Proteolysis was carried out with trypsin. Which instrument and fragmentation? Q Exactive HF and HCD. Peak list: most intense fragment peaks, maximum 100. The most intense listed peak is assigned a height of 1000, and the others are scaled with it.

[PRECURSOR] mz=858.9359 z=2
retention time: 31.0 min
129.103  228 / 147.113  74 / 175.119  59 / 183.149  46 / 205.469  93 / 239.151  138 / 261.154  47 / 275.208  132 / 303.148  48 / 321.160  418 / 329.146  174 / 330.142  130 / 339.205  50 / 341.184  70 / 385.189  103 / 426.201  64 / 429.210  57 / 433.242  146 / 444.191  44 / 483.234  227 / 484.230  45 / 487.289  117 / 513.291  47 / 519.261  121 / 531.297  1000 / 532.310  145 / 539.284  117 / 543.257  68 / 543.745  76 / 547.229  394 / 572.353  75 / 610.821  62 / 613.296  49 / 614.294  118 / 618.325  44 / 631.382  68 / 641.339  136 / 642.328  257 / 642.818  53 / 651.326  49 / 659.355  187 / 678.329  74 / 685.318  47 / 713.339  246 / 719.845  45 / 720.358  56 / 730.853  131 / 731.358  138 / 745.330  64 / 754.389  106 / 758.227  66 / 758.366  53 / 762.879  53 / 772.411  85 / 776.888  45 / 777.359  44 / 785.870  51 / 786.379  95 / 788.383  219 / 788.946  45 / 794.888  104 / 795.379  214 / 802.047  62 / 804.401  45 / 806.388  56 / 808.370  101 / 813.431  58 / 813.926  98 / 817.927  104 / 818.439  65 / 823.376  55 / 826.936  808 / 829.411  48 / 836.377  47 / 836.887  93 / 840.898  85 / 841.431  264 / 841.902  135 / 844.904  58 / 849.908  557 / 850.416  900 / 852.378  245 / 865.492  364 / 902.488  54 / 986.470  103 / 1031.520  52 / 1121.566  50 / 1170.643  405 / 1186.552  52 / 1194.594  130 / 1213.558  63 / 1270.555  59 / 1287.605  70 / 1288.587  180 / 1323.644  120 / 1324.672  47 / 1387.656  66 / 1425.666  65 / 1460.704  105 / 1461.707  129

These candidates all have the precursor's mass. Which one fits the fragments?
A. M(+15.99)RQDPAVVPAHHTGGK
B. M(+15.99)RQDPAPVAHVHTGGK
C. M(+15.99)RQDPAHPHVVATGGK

C (M(+15.99)RQDPAHPHVVATGGK). Matches (b and y ions) = 7 for A, 6 for B and 13 for C.

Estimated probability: 0.99
Identified fragments: 129.10 (y1-H2O); 147.11 (y1); 261.15 (y3); 433.24 (y5); 483.23 (b4-CH4SO); 532.31 (y6); 543.75 (b9^2); 547.23 (b4); 631.38 (y7); 642.82 (b11^2); 678.33 (b12^2); 719.85 (b13-H2O^2); 720.36 (b13-NH3^2); 776.89 (b15-H2O^2); 777.36 (b15-NH3^2); 785.87 (b15^2); 786.38 (b15^2 M+1); 788.38 (b7-CH4SO); 826.94 (precursor-CH4SO^2); 850.42 (precursor-NH3^2); 852.38 (b7); 865.49 (y9); 1121.57 (b10-CH4SO); 1170.64 (y12)